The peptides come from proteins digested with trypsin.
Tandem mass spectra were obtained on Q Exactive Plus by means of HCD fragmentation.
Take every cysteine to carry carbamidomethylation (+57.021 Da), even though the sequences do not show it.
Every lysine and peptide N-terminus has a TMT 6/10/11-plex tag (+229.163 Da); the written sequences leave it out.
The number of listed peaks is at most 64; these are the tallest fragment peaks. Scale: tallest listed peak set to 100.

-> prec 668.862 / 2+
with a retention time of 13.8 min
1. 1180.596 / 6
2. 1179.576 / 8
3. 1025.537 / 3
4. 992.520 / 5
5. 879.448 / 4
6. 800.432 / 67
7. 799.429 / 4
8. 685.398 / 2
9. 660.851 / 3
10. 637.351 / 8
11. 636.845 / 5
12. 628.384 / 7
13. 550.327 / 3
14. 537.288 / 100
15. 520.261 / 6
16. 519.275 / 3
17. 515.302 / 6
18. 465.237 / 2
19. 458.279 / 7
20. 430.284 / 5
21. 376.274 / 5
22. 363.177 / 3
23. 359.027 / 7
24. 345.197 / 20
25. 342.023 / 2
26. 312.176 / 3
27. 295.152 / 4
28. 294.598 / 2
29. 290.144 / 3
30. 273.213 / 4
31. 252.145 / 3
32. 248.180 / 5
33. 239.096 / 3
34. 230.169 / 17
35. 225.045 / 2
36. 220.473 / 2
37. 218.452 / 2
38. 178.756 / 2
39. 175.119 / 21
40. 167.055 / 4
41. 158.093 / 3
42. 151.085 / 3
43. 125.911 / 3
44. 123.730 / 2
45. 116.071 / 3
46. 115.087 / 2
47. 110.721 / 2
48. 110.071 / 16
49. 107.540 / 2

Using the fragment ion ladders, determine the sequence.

The precursor is at m/z 668.862, its charge is 2+, and its neutral mass is 1335.709 Da.

y series (read from the C-terminus; start 19.018, water plus a proton):
y1 175.119: +156.101 = R
y2 312.176: +137.057 = H
y4 537.288: +225.112 = a gap that fits P + Q (order open)
y(n) 879.448: +342.160 = an open gap
y(n) 992.520: +113.072 = L/I
How far from the last y ion to MH+? 344.20 = D with the terminal +229.16

Start at 1.007 (a proton) and follow the b series from the N-terminus:
b1 345.197: +344.190 = D with the terminal +229.16
b2 458.279: +113.082 = L/I
b3 515.302: +57.023 = G
b4 628.384: +113.082 = L/I
b5 685.398: +57.014 = G
b6 800.432: +115.034 = D
b8 1025.537: +225.105 = a gap that fits P + Q (order open)
Subtracting water and the last b ion from MH+: 293.17 = a gap that fits H + R (order open)

Partial sequence: DLGLGD(225.105 Da)HR. Each L may be isoleucine.

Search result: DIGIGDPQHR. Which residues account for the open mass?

225.105 = PQ (calculated 225.111)
Whole peptide: calculated 1335.710 Da, measured 1335.709.

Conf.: firm
Peak assignments: imm(H) at 110.071; y1-NH3 at 158.093; y1 at 175.119; intact tag at 230.169; y2-NH3 at 295.152; y2 at 312.176; b1 at 345.197; internal PQH at 363.177; a2 at 430.284; b2 at 458.279; b3 at 515.302; y4-H2O at 519.275; y4-NH3 at 520.261; y4 at 537.288; b4 at 628.384; b5 at 685.398; b6 at 800.432; y8 at 879.448; y9 at 992.520; b8 at 1025.537